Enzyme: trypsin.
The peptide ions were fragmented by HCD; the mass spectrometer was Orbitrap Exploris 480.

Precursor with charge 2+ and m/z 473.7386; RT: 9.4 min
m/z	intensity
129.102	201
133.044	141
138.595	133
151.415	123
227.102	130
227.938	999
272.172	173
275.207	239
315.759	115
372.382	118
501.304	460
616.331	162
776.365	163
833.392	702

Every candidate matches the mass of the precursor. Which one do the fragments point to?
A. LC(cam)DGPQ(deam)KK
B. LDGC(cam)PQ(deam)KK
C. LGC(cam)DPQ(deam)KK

C.

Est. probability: 95%
Identified fragments: y7 833.392, y4 501.304, y2 275.207, y1-H2O 129.102, y6 776.365, y5 616.331, Imm-C(cam) 133.044, internal PQ(deam) 227.102